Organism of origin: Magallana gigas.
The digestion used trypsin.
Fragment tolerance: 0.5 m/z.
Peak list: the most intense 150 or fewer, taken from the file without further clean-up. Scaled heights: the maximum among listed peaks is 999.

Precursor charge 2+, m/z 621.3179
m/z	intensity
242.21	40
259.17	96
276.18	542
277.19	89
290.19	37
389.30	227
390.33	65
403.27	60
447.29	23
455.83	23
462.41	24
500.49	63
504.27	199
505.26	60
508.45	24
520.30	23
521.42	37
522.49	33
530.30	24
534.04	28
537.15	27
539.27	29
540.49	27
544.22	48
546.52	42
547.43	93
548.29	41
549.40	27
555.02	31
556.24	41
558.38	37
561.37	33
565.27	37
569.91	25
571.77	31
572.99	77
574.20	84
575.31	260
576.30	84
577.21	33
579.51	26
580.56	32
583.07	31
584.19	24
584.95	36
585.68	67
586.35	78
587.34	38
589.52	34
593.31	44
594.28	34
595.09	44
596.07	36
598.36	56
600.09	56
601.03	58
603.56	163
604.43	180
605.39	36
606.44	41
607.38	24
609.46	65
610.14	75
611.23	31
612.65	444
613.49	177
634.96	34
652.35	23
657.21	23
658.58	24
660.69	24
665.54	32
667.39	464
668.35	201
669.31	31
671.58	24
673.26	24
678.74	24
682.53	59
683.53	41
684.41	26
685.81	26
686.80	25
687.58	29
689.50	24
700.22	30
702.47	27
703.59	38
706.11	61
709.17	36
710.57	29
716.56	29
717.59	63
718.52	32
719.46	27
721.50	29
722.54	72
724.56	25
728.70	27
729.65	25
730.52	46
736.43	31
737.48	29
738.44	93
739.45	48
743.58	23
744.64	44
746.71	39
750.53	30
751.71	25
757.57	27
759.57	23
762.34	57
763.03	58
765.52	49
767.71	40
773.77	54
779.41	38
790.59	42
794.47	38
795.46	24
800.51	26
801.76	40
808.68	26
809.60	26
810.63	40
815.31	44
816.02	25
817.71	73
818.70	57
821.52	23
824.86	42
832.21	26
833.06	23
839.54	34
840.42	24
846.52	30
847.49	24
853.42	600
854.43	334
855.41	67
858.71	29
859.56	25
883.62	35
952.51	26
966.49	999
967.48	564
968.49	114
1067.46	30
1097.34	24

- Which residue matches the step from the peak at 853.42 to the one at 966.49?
  Spacing 113.07 -> leucine or isoleucine (L/I), residue mass 113.08.

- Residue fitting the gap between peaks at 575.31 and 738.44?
  Observed difference: 163.13. Matching residue: tyrosine (Y). Residue mass: 163.06.

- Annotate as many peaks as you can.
  y2 +DR = 290.19, y3 +I = 403.27, y4 +T = 504.27, y5 +Y = 667.39, y6 +W = 853.42, y7 +L = 966.49, b2 +FQ = 276.18, b3 +L = 389.30, b4 +W = 575.31, b5 +Y = 738.44, b7 +TI = 952.51, b8 +D = 1067.46, b2-17 = 259.17, precursor-18^2 = 612.65, b3+i = 390.33, y4+i = 505.26, b4+i = 576.30, y5+i = 668.35, b5+i = 739.45, y6+i = 854.43, y7+i = 967.48

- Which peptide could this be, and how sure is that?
  FQLWYTIDR
Confidence in the match: confident, 99%
Alternatives: n/a

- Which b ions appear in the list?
  b2, b3, b4, b5, b7 and b8.